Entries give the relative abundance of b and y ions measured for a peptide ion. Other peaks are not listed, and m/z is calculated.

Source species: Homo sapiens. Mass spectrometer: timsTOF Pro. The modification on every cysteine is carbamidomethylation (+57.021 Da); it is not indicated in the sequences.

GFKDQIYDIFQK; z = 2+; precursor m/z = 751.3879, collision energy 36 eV
'422.240': 100 [y3], '535.324': 77 [y4],
'650.351': 72 [y5], '813.414': 44 [y6],
'689.362': 39 [b6], '926.498': 35 [y7],
'576.278': 35 [b5], '1080.536': 30 [b9],
'275.171': 29 [y2], '1297.679': 29 [y10],
'1054.557': 26 [y8], '448.219': 22 [b4],
'1227.604': 22 [b10], '852.425': 20 [b7],
'333.192': 18 [b3], '967.452': 17 [b8],
'1169.584': 17 [y9], '1355.663': 8 [b11]

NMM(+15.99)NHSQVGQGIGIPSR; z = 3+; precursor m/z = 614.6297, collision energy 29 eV
'529.309': 100 [y5], '699.415': 71 [y7],
'790.869': 60 [b15^2], '359.204': 57 [y3],
'508.208': 51 [b9^2], '430.163': 47 [b7^2],
'600.748': 45 [b11^2], '556.315': 45 [y11^2],
'884.495': 37 [y9], '983.563': 36 [y10],
'479.697': 35 [b8^2], '725.381': 34 [y14^2],
'492.285': 32 [y10^2], '657.290': 32 [b12^2],
'685.801': 31 [b13^2], '472.288': 28 [y4],
'393.126': 21 [b3], '507.169': 21 [b4],
'644.228': 20 [b5], '827.473': 19 [y8],
'1015.408': 17 [b9], '731.260': 16 [b6],
'958.387': 16 [b8], '1143.467': 14 [b10],
'859.319': 10 [b7], '642.393': 4 [y6]

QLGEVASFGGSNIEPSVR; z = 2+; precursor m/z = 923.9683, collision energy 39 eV
'458.272': 100 [y4], '598.320': 68 [b6],
'274.187': 65 [y2], '685.352': 59 [b7],
'1015.517': 54 [y10], '1249.617': 53 [y12],
'814.442': 53 [y7], '428.214': 49 [b4],
'1320.654': 45 [y13], '958.495': 44 [y9],
'587.315': 39 [y5], '527.282': 31 [b5],
'299.171': 30 [b3], '700.399': 29 [y6],
'1162.585': 29 [y11], '1147.538': 8 [b12]

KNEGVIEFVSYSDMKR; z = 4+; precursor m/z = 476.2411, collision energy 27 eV
'493.242': 100 [y8^2], '528.278': 94 [b5],
'459.240': 76 [b8^2], '636.313': 73 [y5],
'443.708': 68 [y7^2], '400.192': 67 [y6^2],
'429.209': 55 [b4], '886.409': 54 [y7],
'372.188': 53 [b3], '434.254': 47 [y3],
'641.362': 46 [b6], '985.477': 44 [y8],
'770.404': 41 [b7], '917.473': 36 [b8],
'799.377': 35 [y6], '800.372': 32 [b14^2],
'549.281': 26 [y4], '887.427': 8 [y15^2]

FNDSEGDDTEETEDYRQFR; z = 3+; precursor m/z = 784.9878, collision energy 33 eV
'945.393': 100 [y15^2], '794.847': 88 [y12^2],
'557.767': 63 [y8^2], '593.220': 56 [b5],
'262.119': 55 [b2], '1103.444': 49 [y18^2],
'464.178': 49 [b4], '737.334': 46 [y11^2],
'769.410': 38 [y5], '880.872': 38 [y14^2],
'852.361': 38 [y13^2], '377.146': 36 [b3],
'622.289': 34 [y9^2], '988.909': 32 [y16^2],
'1046.422': 28 [y17^2], '450.246': 28 [y3],
'650.242': 25 [b6]

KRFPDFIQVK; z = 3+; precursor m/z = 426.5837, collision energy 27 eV
'396.214': 100 [b6^2], '749.419': 80 [y6],
'1032.562': 74 [b8], '374.240': 71 [y3],
'644.352': 68 [b5], '575.324': 66 [y9^2],
'322.679': 58 [b5^2], '791.420': 56 [b6],
'904.504': 53 [b7], '285.203': 45 [b2],
'432.272': 44 [b3]

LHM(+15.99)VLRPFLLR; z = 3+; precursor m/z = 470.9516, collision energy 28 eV
'507.335': 100 [y8^2], '398.186': 87 [b3],
'580.852': 86 [y9^2], '548.355': 79 [y4],
'251.150': 72 [b2], '618.868': 70 [b10^2],
'645.408': 62 [y5], '914.593': 52 [y7],
'457.800': 40 [y7^2]

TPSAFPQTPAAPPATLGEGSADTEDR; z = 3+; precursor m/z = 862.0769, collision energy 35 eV
'1036.418': 100 [y10], '850.354': 80 [y8],
'758.350': 72 [y15^2], '1069.531': 72 [b11],
'518.713': 71 [y10^2], '625.778': 71 [y12^2],
'520.236': 59 [y4], '877.913': 55 [y18^2],
'706.300': 52 [y6], '490.202': 52 [y9^2],
'979.396': 50 [y9], '1114.527': 49 [y22^2],
'830.404': 48 [b8], '1149.502': 48 [y11],
'290.146': 38 [y2], '927.457': 36 [b9],
'504.245': 34 [b5], '729.357': 28 [b7],
'635.263': 27 [y5], '575.255': 26 [y11^2],
'1334.674': 26 [b14], '998.494': 24 [b10],
'1250.550': 24 [y12], '601.298': 19 [b6],
'793.868': 13 [y16^2], '793.332': 13 [y7],
'1515.692': 6 [y15]

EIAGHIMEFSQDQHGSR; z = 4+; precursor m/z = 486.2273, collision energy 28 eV
'531.242': 100 [y9^2], '456.231': 88 [y4],
'914.407': 74 [y8], '699.317': 68 [y6],
'319.172': 64 [y3], '457.707': 63 [y8^2],
'595.763': 60 [y10^2], '827.375': 49 [y7],
'786.355': 47 [y13^2], '584.290': 33 [y5],
'661.283': 28 [y11^2], '1061.476': 16 [y9]

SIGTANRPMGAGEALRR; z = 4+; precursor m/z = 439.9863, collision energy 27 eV
'258.145': 100 [b3], '480.756': 98 [y9^2],
'415.236': 94 [y8^2], '444.304': 85 [y3],
'529.282': 80 [y10^2], '621.798': 79 [b13^2],
'700.374': 79 [b7], '699.873': 73 [y13^2],
'515.341': 59 [y4], '701.405': 57 [y6],
'750.397': 56 [y14^2], '644.384': 51 [y5],
'351.206': 42 [y6^2], '258.174': 38 [y4^2],
'829.464': 25 [y8], '1057.557': 17 [y10],
'430.230': 16 [b5]

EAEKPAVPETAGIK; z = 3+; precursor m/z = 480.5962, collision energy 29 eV
'715.398': 100 [y7], '620.351': 74 [y12^2],
'618.346': 59 [y6], '358.203': 53 [y7^2],
'814.467': 47 [y8], '725.383': 39 [b7],
'489.303': 35 [y5], '260.197': 32 [y2],
'317.218': 28 [y3], '388.255': 28 [y4],
'458.225': 27 [b4], '626.314': 22 [b6]